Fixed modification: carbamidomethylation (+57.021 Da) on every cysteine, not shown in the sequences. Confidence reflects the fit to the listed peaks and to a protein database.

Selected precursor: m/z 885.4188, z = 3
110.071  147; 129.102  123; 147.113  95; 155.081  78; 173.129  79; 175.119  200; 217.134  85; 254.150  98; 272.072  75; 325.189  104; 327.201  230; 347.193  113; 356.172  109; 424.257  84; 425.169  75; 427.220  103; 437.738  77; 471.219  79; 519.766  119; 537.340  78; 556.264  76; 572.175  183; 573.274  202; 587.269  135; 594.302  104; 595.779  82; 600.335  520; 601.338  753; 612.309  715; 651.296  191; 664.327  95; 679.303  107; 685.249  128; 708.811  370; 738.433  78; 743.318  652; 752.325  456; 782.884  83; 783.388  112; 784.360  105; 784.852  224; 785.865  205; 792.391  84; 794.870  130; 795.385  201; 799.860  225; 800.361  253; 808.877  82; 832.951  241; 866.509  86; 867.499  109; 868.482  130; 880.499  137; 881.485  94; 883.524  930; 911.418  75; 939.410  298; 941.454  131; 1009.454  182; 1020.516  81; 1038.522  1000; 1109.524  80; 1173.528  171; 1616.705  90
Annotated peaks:
147.113	y1
612.309	y6
1038.522	y10
519.766	y10^2+
272.072	b2
679.303	b6
939.410	b8
1173.528	b10
587.269	b10^2+
651.296	b11^2+
708.811	b12^2+
752.325	b13^2+
1616.705	b14
808.877	b14^2+
129.102	y1-H2O
594.302	y6-H2O
1020.516	y10-H2O
743.318	b13-H2O^2+
799.860	b14-H2O^2+
800.361	b14-NH3^2+
911.418	a8
155.081	internal PG
427.220	internal PSLE
110.071	imm H
Potential peptides:
- [-17.0265]-QCPPGRPYPHQDSIPSLEPGSHSK [high, 90%]
Modified residues: cyclisation to pyroglutamate on the N-terminus
Chemical formula: C115H172N34O37S
Calculated mass: 2653.2343 Da
Precursor error: +0.1 ppm
Share of listed intensity explained: 46%
Cleavages seen: 10 of 23
From protein: OTU domain-containing protein 7B (OTUD7B, Q6GQQ9)
Protein positions: 733-756
Measured neutral mass: 2653.235 Da
Order not shown by the fragments: Q1-C2, P3-R6, P7-Y8, P9-H10, P15-E18, P19-S23

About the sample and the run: The sample material stems from Homo sapiens. Sample details: run type: fraction series; strain: MHCC97H; material: cells; health: hepatocellular carcinoma; method: Q Exactive, data-dependent LC-MS/MS. Spectra were acquired by HCD fragmentation.